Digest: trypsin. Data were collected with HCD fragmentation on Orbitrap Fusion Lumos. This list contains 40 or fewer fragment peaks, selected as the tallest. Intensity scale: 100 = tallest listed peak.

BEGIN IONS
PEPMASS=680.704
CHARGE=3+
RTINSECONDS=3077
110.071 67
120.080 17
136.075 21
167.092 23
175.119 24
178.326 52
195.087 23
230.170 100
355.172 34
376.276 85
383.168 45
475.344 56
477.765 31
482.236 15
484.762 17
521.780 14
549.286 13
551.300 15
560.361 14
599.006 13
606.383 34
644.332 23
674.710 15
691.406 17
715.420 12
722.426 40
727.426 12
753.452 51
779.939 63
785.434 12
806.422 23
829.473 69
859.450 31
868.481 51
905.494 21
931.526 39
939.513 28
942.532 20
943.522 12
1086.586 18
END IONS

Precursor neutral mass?
2039.090 Da, obtained as 3 × (m/z − 1.00728).

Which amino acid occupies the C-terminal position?
Lysine, written K.

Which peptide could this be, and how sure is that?
TSGHVDK(tmt)FADFMVK(tmt) (high, 99%)

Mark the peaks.
110.071 imm H
120.080 imm F
167.092 GH-CO internal
195.087 GH internal
230.170 cleaved tag
355.172 a(4)
376.276 y(1)
383.168 b(4)
475.344 y(2)
477.765 b(7)^2+
482.236 b(5)
551.300 b(8)^2+
599.006 y(11)^3+
606.383 y(3)
644.332 b(10)^2+
722.426 y(8)^2+
753.452 y(4)
779.939 y(9)^2+
829.473 y(10)^2+
868.481 y(5)
939.513 y(6)
1086.586 y(7)